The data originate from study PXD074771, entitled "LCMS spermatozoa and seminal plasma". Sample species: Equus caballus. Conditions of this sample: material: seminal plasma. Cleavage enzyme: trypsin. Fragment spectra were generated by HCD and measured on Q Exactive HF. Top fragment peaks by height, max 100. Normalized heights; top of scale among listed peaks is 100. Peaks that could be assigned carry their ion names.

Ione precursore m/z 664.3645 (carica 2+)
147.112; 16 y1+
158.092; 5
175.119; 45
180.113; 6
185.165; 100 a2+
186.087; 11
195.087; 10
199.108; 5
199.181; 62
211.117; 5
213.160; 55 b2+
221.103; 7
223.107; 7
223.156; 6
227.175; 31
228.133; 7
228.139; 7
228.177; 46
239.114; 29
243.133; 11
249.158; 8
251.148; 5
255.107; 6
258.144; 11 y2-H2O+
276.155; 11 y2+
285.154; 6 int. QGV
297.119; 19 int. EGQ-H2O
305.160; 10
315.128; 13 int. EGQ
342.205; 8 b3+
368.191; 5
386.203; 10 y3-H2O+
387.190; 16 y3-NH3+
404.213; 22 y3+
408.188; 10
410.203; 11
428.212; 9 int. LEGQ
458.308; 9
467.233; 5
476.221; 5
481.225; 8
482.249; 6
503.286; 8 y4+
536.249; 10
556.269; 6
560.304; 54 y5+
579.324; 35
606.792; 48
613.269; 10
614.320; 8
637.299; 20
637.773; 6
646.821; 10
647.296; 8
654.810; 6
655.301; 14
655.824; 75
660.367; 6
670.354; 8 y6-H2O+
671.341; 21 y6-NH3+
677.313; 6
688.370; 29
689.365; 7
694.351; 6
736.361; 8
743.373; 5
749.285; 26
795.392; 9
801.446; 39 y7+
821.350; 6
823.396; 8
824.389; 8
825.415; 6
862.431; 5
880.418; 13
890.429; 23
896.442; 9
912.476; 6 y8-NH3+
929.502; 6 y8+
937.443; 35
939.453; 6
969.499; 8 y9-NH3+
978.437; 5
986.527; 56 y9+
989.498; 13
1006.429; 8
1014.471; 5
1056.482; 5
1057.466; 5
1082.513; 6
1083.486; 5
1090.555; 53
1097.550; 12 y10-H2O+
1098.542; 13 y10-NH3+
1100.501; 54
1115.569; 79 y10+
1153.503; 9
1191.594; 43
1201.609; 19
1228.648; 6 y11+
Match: VLEGQLQGVQEK [0.99]
Modifications: none | Elemental formula: C57H98N16O20 | Precursor mass error: +0.1 ppm | Backbone bonds with an ion: 10 of 11 | Source protein: Chromosome 13 C16orf89 homolog (C13H16orf89, F6XS73) | Residues: 113-124 | Protein's organism: Equus caballus | Measured neutral mass: 1326.714 Da
Further peaks fit a co-eluting peptide: IIYGGSVTGATC[Carbamidomethyl]K/2 at m/z 663.84, with b2+ = 227.175; y3+ = 408.188; y5+ = 536.249; y6+ = 637.299; y7+ = 736.361; y8+ = 823.396; y9+ = 880.418; y10+ = 937.443; y11+ = 1100.501